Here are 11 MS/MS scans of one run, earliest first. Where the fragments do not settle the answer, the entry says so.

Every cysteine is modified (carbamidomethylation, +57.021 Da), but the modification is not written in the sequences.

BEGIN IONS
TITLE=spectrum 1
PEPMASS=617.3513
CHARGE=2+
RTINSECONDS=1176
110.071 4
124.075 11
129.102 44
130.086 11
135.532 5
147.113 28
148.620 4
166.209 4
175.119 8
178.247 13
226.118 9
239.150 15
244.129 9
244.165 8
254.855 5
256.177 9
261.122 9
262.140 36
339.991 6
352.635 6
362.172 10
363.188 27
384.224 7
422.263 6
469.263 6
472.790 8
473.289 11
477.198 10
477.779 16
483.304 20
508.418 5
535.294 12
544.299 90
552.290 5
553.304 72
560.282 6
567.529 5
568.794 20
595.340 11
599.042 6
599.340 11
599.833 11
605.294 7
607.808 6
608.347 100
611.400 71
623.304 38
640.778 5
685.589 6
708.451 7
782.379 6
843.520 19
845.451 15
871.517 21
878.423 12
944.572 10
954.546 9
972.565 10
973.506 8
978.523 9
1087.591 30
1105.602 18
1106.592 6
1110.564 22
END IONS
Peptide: VRLNKPYTDK
Assignment confidence: 99%
Error: +0.3 ppm; Bond coverage: 7 of 9
Interpreted peaks: 129.102 (y1-H2O+), 130.086 (y1-NH3+), 147.113 (y1+), 239.150 (b2-NH3+), 244.129 (y2-H2O+), 256.177 (b2+), 261.122 (int. PY), 262.140 (y2+), 362.172 (int. PYT), 363.188 (y3+), 477.198 (int. PYTD), 477.779 (b8-H2O++), 483.304 (b4+), 535.294 (b9-H2O++), 544.299 (b9++), 605.294 (y5-H2O+), 608.347 (precursor-H2O++), 611.400 (b5+), 623.304 (y5+), 708.451 (b6+), 843.520 (a7+), 871.517 (b7+), 944.572 (a8+), 954.546 (b8-H2O+), 972.565 (b8+), 978.523 (y8+), 1087.591 (b9+)

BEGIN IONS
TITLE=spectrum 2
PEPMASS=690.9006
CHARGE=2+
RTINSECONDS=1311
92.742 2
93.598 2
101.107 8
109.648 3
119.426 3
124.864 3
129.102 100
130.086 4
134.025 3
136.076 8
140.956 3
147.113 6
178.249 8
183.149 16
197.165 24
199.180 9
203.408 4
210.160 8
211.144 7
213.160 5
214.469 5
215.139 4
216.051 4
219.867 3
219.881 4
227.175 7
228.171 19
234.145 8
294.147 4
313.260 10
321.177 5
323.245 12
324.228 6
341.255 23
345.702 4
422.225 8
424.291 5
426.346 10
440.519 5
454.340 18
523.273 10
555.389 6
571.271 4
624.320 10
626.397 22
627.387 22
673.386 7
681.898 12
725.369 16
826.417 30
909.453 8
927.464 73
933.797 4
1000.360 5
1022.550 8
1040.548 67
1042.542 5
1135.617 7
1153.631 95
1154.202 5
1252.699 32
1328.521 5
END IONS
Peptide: KVILTTTTTTSSK
Assignment confidence: 99%
Error: -0.4 ppm; Bond coverage: 12 of 12
Interpreted peaks: 101.107 (a1+), 129.102 (y1-H2O+), 130.086 (y1-NH3+), 147.113 (y1+), 199.180 (int. IL-CO), 210.160 (b2-H2O+), 211.144 (b2-NH3+), 213.160 (int. VI), 215.139 (int. LT), 227.175 (int. IL), 228.171 (b2+), 234.145 (y2+), 313.260 (a3+), 321.177 (y3+), 323.245 (b3-H2O+), 324.228 (b3-NH3+), 341.255 (b3+), 422.225 (y4+), 426.346 (a4+), 454.340 (b4+), 523.273 (y5+), 555.389 (b5+), 624.320 (y6+), 681.898 (precursor-H2O++), 725.369 (y7+), 826.417 (y8+), 909.453 (y9-H2O+), 927.464 (y9+), 1040.548 (y10+), 1135.617 (y11-H2O+), 1153.631 (y11+), 1252.699 (y12+)

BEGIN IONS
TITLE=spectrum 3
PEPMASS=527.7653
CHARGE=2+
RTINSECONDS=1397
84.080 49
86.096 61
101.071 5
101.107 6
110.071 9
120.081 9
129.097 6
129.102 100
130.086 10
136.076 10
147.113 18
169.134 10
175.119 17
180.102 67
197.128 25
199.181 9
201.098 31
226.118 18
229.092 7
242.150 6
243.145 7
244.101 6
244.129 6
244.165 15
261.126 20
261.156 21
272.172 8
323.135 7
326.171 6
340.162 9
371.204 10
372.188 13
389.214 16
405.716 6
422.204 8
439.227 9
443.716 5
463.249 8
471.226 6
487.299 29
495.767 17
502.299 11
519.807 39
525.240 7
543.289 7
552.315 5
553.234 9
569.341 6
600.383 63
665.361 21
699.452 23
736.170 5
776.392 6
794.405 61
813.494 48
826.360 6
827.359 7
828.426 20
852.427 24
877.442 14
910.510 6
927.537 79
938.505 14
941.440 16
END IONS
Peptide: LM(ox)EYIQNK
Assignment confidence: 99%
Error: -0.4 ppm; Bond coverage: 7 of 7
Interpreted peaks: 84.080 (Imm-K-NH3), 86.096 (Imm-L/I), 101.071 (Imm-Q), 101.107 (Imm-K), 129.102 (y1-H2O+), 130.086 (y1-NH3+), 136.076 (Imm-Y), 147.113 (y1+), 197.128 (b2-CH4SO+), 244.129 (y2-NH3+), 261.126 (b2+), 261.156 (y2+), 326.171 (b3-CH4SO+), 371.204 (y3-H2O+), 372.188 (y3-NH3+), 389.214 (y3+), 439.227 (y7-CH4SO++), 471.226 (y7++), 495.767 (precursor-CH4SO++), 502.299 (y4+), 525.240 (a4+), 553.234 (b4+), 665.361 (y5+), 776.392 (y6-H2O+), 794.405 (y6+), 877.442 (y7-CH4SO+), 941.440 (y7+)
Probable second peptide in the scan: KNNVIAQLR [z=2] - 175.119 (y1+), 243.145 (b2+), 487.299 (y4+), 569.341 (b5+), 600.383 (y5+), 699.452 (y6+), 813.494 (y7+), 927.537 (y8+)

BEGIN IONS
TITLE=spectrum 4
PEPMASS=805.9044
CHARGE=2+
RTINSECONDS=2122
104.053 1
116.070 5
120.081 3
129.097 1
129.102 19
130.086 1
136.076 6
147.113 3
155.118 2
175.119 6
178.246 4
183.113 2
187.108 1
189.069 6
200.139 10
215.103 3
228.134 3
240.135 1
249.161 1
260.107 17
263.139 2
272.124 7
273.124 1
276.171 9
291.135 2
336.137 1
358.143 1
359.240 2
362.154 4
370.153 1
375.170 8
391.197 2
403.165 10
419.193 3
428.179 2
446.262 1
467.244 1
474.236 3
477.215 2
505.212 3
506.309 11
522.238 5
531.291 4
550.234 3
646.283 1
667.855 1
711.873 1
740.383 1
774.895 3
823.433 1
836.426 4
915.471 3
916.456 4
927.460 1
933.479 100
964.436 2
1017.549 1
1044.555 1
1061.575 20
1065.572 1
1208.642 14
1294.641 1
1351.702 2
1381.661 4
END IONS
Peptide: MGAEFKPTNEFALR
Assignment confidence: 90%
Error: +1.2 ppm; Bond coverage: 6 of 13
Interpreted peaks: 104.053 (Imm-M), 120.081 (Imm-F), 175.119 (y1+), 189.069 (b2+), 260.107 (b3+), 359.240 (y3+), 506.309 (y4+), 711.873 (y12++), 740.383 (y13++), 1351.702 (y11+)

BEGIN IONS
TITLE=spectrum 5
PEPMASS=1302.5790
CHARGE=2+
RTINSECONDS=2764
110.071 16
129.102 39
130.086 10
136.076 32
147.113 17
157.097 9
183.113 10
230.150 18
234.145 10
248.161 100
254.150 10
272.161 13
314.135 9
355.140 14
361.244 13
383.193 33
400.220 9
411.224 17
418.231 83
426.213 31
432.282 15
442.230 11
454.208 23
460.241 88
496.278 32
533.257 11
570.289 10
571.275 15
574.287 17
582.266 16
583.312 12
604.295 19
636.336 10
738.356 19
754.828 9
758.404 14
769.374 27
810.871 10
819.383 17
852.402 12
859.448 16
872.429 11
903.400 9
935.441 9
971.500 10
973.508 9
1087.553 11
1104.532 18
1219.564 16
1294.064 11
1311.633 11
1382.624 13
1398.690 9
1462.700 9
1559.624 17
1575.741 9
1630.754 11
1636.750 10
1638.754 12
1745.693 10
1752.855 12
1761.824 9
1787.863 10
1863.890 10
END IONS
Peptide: (pyro)-QWGVQCTGEYTHEWTGLQPDTK
Assignment confidence: 99%
Error: +1.8 ppm; Bond coverage: 11 of 21
Interpreted peaks: 110.071 (Imm-H), 129.102 (y1-H2O+), 130.086 (y1-NH3+), 136.076 (Imm-Y), 147.113 (y1+), 157.097 (int. GV), 230.150 (y2-H2O+), 248.161 (y2+), 254.150 (int. TGL-H2O), 272.161 (int. TGL), 314.135 (int. PDT), 355.140 (b3+), 400.220 (int. TGLQ), 426.213 (a4+), 442.230 (y4-H2O+), 454.208 (b4+), 460.241 (y4+), 570.289 (y5-H2O+), 571.275 (y5-NH3+), 582.266 (b5+), 758.404 (y7+), 859.448 (y8+), 1294.064 (precursor-NH3++), 1311.633 (y11+), 1559.624 (b13+), 1575.741 (y13+), 1745.693 (b14+)

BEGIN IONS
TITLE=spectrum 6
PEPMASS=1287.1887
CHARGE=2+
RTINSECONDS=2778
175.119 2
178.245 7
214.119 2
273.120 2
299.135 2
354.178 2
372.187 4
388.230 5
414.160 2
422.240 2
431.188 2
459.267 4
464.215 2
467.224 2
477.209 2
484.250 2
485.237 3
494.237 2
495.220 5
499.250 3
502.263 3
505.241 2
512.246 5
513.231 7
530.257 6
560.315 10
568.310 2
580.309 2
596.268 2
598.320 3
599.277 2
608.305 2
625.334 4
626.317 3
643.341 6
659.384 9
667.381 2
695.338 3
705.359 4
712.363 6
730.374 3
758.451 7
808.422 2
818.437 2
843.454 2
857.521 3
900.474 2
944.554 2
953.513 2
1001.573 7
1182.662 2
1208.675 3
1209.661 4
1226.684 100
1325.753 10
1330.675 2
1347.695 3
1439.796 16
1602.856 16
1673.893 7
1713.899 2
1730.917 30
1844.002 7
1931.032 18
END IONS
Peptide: GTSANVISLGAYNVPQGSVVVTAGGVR
Assignment confidence: 99%
Error: +0.8 ppm; Bond coverage: 19 of 26
Interpreted peaks: 175.119 (y1+), 214.119 (int. NV), 273.120 (int. SAN), 299.135 (b4-H2O+), 372.187 (int. SANV), 388.230 (y4+), 414.160 (b5-NH3+), 431.188 (b5+), 459.267 (y5+), 502.263 (a6+), 512.246 (b6-H2O+), 513.231 (b6-NH3+), 530.257 (b6+), 560.315 (y6+), 568.310 (int. PQGSVV), 625.334 (b7-H2O+), 626.317 (b7-NH3+), 643.341 (b7+), 659.384 (y7+), 712.363 (b8-H2O+), 730.374 (b8+), 758.451 (y8+), 843.454 (b9+), 857.521 (y9+), 900.474 (b10+), 944.554 (y10+), 953.513 (b11-H2O+), 1001.573 (y11+), 1208.675 (y13-H2O+), 1209.661 (y13-NH3+), 1226.684 (y13+), 1325.753 (y14+), 1330.675 (b14-NH3+), 1347.695 (b14+), 1439.796 (y15+), 1602.856 (y16+), 1673.893 (y17+), 1713.899 (y18-NH3+), 1730.917 (y18+), 1844.002 (y19+), 1931.032 (y20+)

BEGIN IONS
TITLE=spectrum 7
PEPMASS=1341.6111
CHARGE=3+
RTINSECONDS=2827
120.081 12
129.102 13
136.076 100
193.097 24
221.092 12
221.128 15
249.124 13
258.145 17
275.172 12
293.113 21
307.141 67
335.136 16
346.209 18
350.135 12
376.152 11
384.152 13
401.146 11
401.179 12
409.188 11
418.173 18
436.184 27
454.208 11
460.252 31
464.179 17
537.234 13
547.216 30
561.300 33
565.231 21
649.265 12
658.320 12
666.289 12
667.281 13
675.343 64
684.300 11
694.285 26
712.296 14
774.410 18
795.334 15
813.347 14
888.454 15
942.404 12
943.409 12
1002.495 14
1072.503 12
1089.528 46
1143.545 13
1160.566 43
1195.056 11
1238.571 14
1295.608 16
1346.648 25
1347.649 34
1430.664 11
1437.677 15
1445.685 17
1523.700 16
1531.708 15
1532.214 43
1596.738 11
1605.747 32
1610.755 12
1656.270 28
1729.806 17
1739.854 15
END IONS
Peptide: GGGYETFTFGDGLM(ox)LSHYAYDKYTWASNNVNSNAQK
Assignment confidence: 90%
Error: +6.5 ppm; Bond coverage: 10 of 35
Interpreted peaks: 120.081 (Imm-F), 129.102 (y1-H2O+), 136.076 (Imm-Y), 258.145 (y2-NH3+), 275.172 (y2+), 307.141 (a4+), 335.136 (b4+), 346.209 (y3+), 350.135 (int. GYE), 401.179 (int. SNAQ), 436.184 (a5+), 460.252 (y4+), 464.179 (b5+), 537.234 (a6+), 547.216 (b6-H2O+), 565.231 (b6+), 684.300 (a7+), 694.285 (b7-H2O+), 712.296 (b7+), 795.334 (b8-H2O+), 813.347 (b8+), 942.404 (b9-H2O+), 943.409 (b9-H2O+ iso1), 1437.677 (y25-NH3++), 1523.700 (y27-NH3++), 1532.214 (y27++), 1596.738 (y14+), 1605.747 (y28++), 1656.270 (y29++), 1729.806 (y30++)

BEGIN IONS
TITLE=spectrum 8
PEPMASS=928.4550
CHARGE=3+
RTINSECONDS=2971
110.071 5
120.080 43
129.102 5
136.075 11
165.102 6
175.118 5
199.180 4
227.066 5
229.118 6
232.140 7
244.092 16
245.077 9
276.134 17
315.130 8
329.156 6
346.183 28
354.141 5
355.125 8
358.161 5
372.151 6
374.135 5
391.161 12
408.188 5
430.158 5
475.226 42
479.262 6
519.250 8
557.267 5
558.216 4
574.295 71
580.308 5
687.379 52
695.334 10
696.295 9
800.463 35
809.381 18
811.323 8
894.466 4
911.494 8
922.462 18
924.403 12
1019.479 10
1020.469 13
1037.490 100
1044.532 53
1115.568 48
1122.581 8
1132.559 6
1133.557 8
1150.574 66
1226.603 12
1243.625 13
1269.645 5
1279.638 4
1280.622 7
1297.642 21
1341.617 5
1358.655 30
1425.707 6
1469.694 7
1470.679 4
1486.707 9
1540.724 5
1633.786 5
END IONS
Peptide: ILDHTDNLDIFQDQADELIVENGR
Assignment confidence: 99%
Error: +0.8 ppm; Bond coverage: 19 of 23
Interpreted peaks: 110.071 (Imm-H), 120.080 (Imm-F), 175.118 (y1+), 199.180 (a2+), 227.066 (int. DE-H2O), 229.118 (int. LD), 232.140 (y2+), 244.092 (int. QD), 245.077 (int. DE), 276.134 (int. FQ), 315.130 (int. DQA), 329.156 (y3-NH3+), 346.183 (y3+), 354.141 (int. DHT), 358.161 (int. DEL), 372.151 (int. QDQ), 391.161 (int. FQD), 430.158 (int. DQAD), 475.226 (y4+), 479.262 (b4+), 519.250 (b9++), 557.267 (y5-NH3+), 574.295 (y5+), 580.308 (b5+), 687.379 (y6+), 695.334 (b6+), 800.463 (y7+), 809.381 (b7+), 894.466 (a8+), 911.494 (y8-H2O+), 922.462 (b8+), 1019.479 (b9-H2O+), 1020.469 (b9-NH3+), 1037.490 (b9+), 1044.532 (y9+), 1115.568 (y10+), 1122.581 (a10+), 1132.559 (b10-H2O+), 1133.557 (b10-NH3+), 1150.574 (b10+), 1226.603 (y11-NH3+), 1243.625 (y11+), 1269.645 (a11+), 1279.638 (b11-H2O+), 1280.622 (b11-NH3+), 1297.642 (b11+), 1341.617 (y12-NH3+), 1358.655 (y12+), 1425.707 (b12+), 1469.694 (y13-NH3+), 1486.707 (y13+), 1540.724 (b13+), 1633.786 (y14+)

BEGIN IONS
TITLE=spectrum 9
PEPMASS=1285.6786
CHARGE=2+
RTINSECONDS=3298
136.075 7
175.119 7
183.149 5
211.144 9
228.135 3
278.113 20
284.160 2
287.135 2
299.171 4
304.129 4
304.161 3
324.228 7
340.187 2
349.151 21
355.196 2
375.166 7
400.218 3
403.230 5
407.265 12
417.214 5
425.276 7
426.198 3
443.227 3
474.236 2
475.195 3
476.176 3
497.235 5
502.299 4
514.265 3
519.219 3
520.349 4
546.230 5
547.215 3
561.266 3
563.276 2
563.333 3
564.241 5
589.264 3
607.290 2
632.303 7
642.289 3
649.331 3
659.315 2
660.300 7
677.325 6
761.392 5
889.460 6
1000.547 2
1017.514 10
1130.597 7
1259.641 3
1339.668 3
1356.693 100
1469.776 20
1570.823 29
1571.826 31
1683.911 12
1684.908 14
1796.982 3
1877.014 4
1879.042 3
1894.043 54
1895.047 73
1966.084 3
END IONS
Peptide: YNALSGAPLP(ox)TLPEIQQQMVVER
Assignment confidence: 70%
Alternative assignments: YNALSGAP(ox)LPTLPEIQQQMVVER (prob. 20%)
The site of the modification is ambiguous.
Interpreted peaks, taking the likeliest candidate: 136.075 (Imm-Y), 175.119 (y1+), 183.149 (int. PL-CO), 211.144 (int. PL), 278.113 (b2+), 287.135 (y2-NH3+), 299.171 (int. NAL), 304.161 (y2+), 340.187 (int. LPE), 349.151 (b3+), 403.230 (y3+), 502.299 (y4+), 589.264 (b6-NH3+), 649.331 (a7+), 659.315 (b7-H2O+), 660.300 (b7-NH3+), 677.325 (b7+), 761.392 (y6+), 889.460 (y7+), 1017.514 (y8+), 1130.597 (y9+), 1259.641 (y10+), 1339.668 (y11-NH3+), 1356.693 (y11+), 1469.776 (y12+), 1570.823 (y13+), 1571.826 (y13+ iso1)

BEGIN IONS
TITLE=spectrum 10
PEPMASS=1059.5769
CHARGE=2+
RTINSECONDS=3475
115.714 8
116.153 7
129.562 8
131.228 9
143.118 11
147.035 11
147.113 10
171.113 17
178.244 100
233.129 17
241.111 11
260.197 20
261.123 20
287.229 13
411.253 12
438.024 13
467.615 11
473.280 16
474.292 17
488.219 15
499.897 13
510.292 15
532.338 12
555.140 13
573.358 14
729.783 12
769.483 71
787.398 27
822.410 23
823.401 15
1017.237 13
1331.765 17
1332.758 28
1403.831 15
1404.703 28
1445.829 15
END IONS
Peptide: GLENPYLSFTNIPVVVDLK
Assignment confidence: 90%
Error: -0.8 ppm; Bond coverage: 7 of 18
Interpreted peaks: 143.118 (a2+), 147.113 (y1+), 171.113 (b2+), 260.197 (y2+), 474.292 (y4+), 510.292 (int. PVVVD), 573.358 (y5+), 769.483 (y7+), 787.398 (b7+), 1331.765 (y12+), 1332.758 (y12+ iso1)

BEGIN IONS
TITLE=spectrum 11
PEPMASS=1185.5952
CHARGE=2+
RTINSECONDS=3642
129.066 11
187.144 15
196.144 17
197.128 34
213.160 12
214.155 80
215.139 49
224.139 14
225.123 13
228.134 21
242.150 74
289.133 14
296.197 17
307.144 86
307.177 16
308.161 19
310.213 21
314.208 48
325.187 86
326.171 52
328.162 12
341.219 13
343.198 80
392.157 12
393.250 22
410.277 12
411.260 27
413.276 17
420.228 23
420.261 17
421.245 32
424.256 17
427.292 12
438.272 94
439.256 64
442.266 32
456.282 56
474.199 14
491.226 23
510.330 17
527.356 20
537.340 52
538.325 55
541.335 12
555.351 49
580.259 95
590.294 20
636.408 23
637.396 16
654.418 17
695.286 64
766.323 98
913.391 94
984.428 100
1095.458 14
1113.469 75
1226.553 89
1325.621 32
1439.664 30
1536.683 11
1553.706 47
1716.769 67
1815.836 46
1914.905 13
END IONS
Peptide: QITLVVYNNVLEAFADCICK
Assignment confidence: 99%
Error: -0.0 ppm; Bond coverage: 17 of 19
Interpreted peaks: 187.144 (int. IT-CO), 197.128 (int. IT-H2O), 213.160 (int. LV), 214.155 (a2+), 215.139 (int. IT), 224.139 (b2-H2O+), 225.123 (b2-NH3+), 242.150 (b2+), 289.133 (y2-H2O+), 296.197 (int. TLV-H2O), 307.144 (y2+), 314.208 (int. TLV), 325.187 (b3-H2O+), 326.171 (b3-NH3+), 328.162 (int. NNV), 343.198 (b3+), 392.157 (int. YNN), 413.276 (int. TLVV), 420.228 (y3+), 427.292 (int. ITLV), 438.272 (b4-H2O+), 439.256 (b4-NH3+), 456.282 (b4+), 491.226 (int. VYNN), 527.356 (a5+), 537.340 (b5-H2O+), 538.325 (b5-NH3+), 555.351 (b5+), 580.259 (y4+), 636.408 (b6-H2O+), 637.396 (b6-NH3+), 654.418 (b6+), 695.286 (y5+), 766.323 (y6+), 913.391 (y7+), 984.428 (y8+), 1095.458 (y9-H2O+), 1113.469 (y9+), 1226.553 (y10+), 1325.621 (y11+), 1439.664 (y12+), 1536.683 (y13-NH3+), 1553.706 (y13+), 1716.769 (y14+), 1815.836 (y15+), 1914.905 (y16+)

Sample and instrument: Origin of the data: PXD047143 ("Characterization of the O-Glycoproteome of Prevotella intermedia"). The biological material was derived from Prevotella intermedia ATCC 25611 = DSM 20706. Conditions of this sample: strain: ATCC 25611. Protease used: trypsin. The mass spectrometer was Orbitrap Fusion Lumos.